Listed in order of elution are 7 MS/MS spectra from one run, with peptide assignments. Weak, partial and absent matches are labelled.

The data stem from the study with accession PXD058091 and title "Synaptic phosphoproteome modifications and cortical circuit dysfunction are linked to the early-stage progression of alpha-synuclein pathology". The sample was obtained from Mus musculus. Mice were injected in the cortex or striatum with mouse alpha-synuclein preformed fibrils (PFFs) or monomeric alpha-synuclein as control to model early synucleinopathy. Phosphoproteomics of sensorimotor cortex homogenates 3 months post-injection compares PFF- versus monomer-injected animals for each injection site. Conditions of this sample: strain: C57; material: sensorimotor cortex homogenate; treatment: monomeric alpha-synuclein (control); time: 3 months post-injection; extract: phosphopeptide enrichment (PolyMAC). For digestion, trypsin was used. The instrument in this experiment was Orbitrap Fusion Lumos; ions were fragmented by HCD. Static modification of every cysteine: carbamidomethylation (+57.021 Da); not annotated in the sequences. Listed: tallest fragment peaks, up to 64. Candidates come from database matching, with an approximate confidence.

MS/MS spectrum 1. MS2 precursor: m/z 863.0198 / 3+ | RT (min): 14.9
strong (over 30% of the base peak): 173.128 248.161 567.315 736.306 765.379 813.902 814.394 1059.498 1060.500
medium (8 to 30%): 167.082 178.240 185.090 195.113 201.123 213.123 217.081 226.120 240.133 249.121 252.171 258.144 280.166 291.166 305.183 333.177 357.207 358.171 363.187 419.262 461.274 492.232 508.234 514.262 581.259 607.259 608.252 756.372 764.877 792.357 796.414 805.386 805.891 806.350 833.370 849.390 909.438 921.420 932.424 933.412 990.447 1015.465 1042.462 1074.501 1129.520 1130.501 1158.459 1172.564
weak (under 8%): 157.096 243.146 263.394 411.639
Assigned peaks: y2 = 248.161, y6 = 736.306, y5 = 607.259, y8-H3PO4 = 932.424, b10 = 1074.501, b5 = 514.262, b3 = 358.171, y7 = 849.390, y4 = 492.232, y3 = 363.187, b5-NH3++ = 249.121, b2-NH3 = 226.120, b2 = 243.146
Peptide matches:
1. KNDGVKESSES[Phospho]TNTT[Phospho]IEDEDTK | very low
2. KNDGVKESSEST[Phospho]NTT[Phospho]IEDEDTK | very low
3. KNDGVKESSESTNT[Phospho]T[Phospho]IEDEDTK | very low
4. KNDGVKESSES[Phospho]TNT[Phospho]TIEDEDTK | very low
Positional isomers that this scan does not fully resolve.

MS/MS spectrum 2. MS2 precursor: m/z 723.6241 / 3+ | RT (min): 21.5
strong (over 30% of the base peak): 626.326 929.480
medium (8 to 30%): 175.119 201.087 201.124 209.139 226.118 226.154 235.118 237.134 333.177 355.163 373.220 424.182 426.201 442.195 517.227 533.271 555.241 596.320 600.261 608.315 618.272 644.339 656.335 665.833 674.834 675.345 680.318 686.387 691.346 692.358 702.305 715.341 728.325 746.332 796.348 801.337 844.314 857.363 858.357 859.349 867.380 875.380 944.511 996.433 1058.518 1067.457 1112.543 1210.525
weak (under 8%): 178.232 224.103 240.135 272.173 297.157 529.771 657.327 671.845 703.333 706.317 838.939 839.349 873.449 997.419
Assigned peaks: y8-H3PO4 = 746.332, b8 = 796.348, b10 = 996.433, y6-H3PO4 = 618.272, y3 = 333.177, y8 = 844.314, b5 = 442.195, y5-H3PO4 = 517.227, y9-H3PO4 = 875.380, b11 = 1067.457, b9 = 867.380, b5-H2O = 424.182, b3-H2O = 224.103
Peptide matches:
1. GPSEAPQEAEAEEGATS[Phospho]DGEK | high
2. GPSEAPQEAEAEEGAT[Phospho]SDGEK | very low
Positional isomers that this scan does not fully resolve.

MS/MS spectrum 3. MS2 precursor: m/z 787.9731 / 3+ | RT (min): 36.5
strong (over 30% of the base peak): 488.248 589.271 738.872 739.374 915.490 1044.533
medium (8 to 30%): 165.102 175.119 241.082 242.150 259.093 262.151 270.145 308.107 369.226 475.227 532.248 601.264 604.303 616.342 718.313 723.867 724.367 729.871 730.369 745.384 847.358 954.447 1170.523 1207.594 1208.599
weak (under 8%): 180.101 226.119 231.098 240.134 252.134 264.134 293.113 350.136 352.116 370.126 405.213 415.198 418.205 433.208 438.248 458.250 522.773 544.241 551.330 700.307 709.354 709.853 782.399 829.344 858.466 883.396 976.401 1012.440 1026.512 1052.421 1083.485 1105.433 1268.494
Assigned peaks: y7 = 589.271, y8 = 718.313, y9 = 847.358, y6 = 532.248, y1 = 175.119, y5 = 475.227, y10 = 976.401, y4 = 418.205, y8-H2O = 700.307, b3 = 226.119, y9-H2O = 829.344, y11 = 1105.433
Peptide matches:
1. AGPLGGSS[Phospho]YEEEEEEEGGGGGER | very low
2. AGPLGGS[Phospho]SYEEEEEEEGGGGGER | very low
3. AGPLGGSSY[Phospho]EEEEEEEGGGGGER | very low
Positional isomers that this scan does not fully resolve.

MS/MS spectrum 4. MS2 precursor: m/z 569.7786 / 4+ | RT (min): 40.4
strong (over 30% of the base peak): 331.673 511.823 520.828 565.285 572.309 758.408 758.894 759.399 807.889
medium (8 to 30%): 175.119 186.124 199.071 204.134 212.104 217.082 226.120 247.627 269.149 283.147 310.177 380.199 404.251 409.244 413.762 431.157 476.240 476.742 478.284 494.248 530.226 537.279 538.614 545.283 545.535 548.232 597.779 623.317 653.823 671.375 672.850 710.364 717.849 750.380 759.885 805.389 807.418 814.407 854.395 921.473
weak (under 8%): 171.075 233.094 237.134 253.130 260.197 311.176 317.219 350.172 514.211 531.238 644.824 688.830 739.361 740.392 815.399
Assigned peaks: b5 = 565.285, b7 = 759.399, y14-H3PO4++ = 758.894, b6++ = 331.673, y14++ = 807.889, b4 = 494.248, b5++ = 283.147, y2 = 204.134, parent-H3PO4++++ = 545.283, y13-H3PO4++ = 710.364, b4++ = 247.627, parent-H3PO4++++ isotope = 545.535, y15-H3PO4++ = 807.418, b4-H2O = 476.240, y2-H2O = 186.124, y4 = 404.251, y12-H3PO4++ = 653.823, b15-H3PO4++ = 814.407, b7++ = 380.199, y3 = 317.219
Peptide matches:
1. HRAEAPPLQREDS[Phospho]GTFSLGK | low
2. HRAEAPPLQREDSGT[Phospho]FSLGK | low
Positional isomers that this scan does not fully resolve.

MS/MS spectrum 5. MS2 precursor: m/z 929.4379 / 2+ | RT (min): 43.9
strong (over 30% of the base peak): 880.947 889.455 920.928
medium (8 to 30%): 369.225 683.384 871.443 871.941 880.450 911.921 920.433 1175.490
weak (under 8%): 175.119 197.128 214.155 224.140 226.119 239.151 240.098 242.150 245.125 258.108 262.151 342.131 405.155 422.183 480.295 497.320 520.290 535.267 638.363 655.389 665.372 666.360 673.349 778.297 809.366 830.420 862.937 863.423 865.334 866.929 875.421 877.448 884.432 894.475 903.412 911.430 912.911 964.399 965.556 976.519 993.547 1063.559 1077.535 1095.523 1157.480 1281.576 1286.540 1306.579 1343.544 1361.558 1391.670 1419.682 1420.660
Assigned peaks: parent-NH3++ = 920.928, parent-H3PO4++ isotope = 880.947, parent-H2O++ = 920.433, parent-H3PO4++ = 880.450, y9 = 1175.490, b6 = 683.384, y1 = 175.119, b6-NH3 = 666.360, y11 = 1361.558, y6 = 865.334, a6 = 655.389, y3-NH3 = 405.155, a2 = 214.155, y2 = 262.151, y4 = 535.267, y3 = 422.183, y7 = 964.399, b12-NH3 = 1419.682, b9-NH3 = 976.519, b11-NH3 = 1306.579, b4 = 497.320, a9 = 965.556, b4-NH3 = 480.295, y9-H2O = 1157.480, b8 = 894.475, b2 = 242.150, b6-H2O = 665.372, b8-NH3 = 877.448, y2-NH3 = 245.125, y5 = 778.297, b2-H2O = 224.140, b9 = 993.547, b10-NH3 = 1063.559, y11-H2O = 1343.544
Peptide matches:
1. QLVRGEPNVSY[Phospho]ICSR | very high

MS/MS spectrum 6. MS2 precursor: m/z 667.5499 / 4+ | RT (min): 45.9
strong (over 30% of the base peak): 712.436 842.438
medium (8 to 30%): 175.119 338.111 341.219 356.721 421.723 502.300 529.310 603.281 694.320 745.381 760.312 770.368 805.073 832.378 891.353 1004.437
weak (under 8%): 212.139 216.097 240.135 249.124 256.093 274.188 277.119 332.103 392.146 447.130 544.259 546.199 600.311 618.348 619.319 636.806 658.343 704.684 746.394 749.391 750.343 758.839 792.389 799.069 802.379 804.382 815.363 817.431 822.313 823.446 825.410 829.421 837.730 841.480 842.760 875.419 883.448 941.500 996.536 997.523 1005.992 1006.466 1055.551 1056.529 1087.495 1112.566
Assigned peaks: y7 = 842.438, b8 = 891.353, y7++ = 421.723, y4 = 529.310, b7 = 760.312, b9 = 1004.437, y14++ = 832.378, y1 = 175.119, y12++ = 694.320, y6 = 745.381, y13++ = 758.839, y11++ = 636.806, FE-CO internal = 249.124, y8 = 941.500, FE internal = 277.119, CGN internal = 332.103, y10 = 1112.566, DCGN internal = 447.130, y9 = 1055.551, b3-H2O = 256.093, FED internal = 392.146, y7-NH3 = 825.410
Peptide matches:
1. DSAQKDDMIFEDCGNVPSEPKER | very high

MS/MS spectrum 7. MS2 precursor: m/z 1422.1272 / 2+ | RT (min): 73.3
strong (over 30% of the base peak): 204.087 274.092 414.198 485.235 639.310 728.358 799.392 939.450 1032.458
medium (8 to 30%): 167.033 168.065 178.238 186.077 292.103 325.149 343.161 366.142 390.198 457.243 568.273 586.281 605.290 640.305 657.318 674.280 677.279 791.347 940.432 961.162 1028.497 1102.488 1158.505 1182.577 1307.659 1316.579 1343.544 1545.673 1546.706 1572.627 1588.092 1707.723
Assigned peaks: b8-H2O = 639.310, y12 = 1032.458, b9 = 728.358, b10 = 799.392, b6 = 485.235, b5 = 414.198, b12-H2O = 939.450, b7 = 586.281, b7-H2O = 568.273, b4 = 343.161, b8 = 657.318, y14-H3PO4 = 1158.505, b15-H2O = 1182.577, y4 = 390.198, y19-H3PO4 = 1545.673, b4-H2O = 325.149, y9 = 791.347, y7 = 605.290, b13 = 1028.497, y18 = 1572.627, y16-H3PO4 = 1316.579, a6 = 457.243
Peptide matches:
1. [Acetyl]-AASAAATAAASAATAASAASGS[Phospho]PGSGEGSAGGEK | high